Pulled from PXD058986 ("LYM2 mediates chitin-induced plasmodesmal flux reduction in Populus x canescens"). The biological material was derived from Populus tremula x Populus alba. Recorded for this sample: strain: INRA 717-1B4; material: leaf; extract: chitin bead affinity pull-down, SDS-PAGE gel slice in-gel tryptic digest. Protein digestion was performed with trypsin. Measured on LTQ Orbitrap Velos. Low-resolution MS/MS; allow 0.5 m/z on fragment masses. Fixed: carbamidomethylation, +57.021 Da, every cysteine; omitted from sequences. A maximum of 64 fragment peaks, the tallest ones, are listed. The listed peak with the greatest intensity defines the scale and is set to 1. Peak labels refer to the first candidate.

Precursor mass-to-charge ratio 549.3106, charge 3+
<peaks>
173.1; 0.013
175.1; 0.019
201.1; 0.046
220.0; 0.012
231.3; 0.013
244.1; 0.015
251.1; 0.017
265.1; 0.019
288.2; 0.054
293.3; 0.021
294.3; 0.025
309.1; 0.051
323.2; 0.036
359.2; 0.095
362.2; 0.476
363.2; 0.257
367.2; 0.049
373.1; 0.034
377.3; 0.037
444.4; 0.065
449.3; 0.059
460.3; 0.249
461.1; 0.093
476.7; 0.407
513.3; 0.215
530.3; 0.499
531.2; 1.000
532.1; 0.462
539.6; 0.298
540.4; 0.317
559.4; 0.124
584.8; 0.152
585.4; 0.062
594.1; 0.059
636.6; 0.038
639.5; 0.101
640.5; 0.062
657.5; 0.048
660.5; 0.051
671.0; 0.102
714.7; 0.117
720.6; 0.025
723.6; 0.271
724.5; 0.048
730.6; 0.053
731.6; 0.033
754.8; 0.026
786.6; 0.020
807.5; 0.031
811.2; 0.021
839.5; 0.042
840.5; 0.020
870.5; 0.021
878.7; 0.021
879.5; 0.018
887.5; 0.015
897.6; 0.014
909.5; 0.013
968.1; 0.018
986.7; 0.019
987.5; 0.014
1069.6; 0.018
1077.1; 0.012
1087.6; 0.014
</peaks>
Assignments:
201.1	b2
288.2	y2
359.2	y3
460.3	y4
461.1	y4 iso1
559.4	y5
584.8	b11-H2O²⁺
639.5	b6
660.5	y6
671.0	b13-H2O²⁺
714.7	y13-H2O²⁺
723.6	y13²⁺
807.5	y7
839.5	b8
840.5	b8 iso1
1087.6	b10
Putative peptide: VTPEVIAEFTVTALR, fairly high, 90%
Mods: none
Formula: C75H124N18O23
Theoretical neutral mass: 1644.9087 Da
Bonds covered: 8 of 14
Order not shown by the fragments: V1-T2, P3-I6, A7-E8, L14-R15